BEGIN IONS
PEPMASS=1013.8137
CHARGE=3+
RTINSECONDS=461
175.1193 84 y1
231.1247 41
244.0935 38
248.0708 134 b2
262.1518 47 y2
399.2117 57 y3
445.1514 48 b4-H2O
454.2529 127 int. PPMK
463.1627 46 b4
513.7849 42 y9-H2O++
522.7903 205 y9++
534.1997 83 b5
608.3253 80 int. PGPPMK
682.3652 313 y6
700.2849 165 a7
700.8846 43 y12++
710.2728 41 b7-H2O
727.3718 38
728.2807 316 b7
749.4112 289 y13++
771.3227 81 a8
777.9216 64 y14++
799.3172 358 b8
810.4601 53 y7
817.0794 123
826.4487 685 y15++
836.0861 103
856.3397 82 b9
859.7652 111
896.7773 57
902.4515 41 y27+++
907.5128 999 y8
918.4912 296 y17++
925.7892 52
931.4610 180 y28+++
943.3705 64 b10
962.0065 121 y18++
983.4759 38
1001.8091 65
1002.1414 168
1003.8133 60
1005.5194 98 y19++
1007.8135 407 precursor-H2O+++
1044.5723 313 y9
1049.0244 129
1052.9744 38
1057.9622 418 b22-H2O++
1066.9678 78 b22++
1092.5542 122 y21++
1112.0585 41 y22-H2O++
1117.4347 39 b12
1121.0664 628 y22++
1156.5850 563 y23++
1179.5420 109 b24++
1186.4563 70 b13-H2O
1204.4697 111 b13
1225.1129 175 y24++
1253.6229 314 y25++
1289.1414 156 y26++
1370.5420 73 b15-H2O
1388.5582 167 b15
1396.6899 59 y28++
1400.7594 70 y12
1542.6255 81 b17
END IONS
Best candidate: SC(cam)SQAGHAGSSSSPSPGPPMKHPKPSVHSR - 0.99
PTMs: carbamidomethylation on C2
Formula: C125H199N43O42S2
Mass error: -0.2 ppm
Protein: Nuclear transition protein 2 (Tnp2, P11378)
Organism: Mus musculus
Precursor neutral mass: 3038.419 Da

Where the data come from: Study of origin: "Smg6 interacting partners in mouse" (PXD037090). Organism(s): Mus musculus. Recorded for this sample: material: chromatoid body from testis; genotype: control (Smg6 floxed, Ngn3-Cre negative); extract: DDX4 immunoprecipitation (chromatoid body isolation). Enzyme used for proteolysis: trypsin. Spectra were acquired by HCD fragmentation; the instrument was LTQ Orbitrap Elite.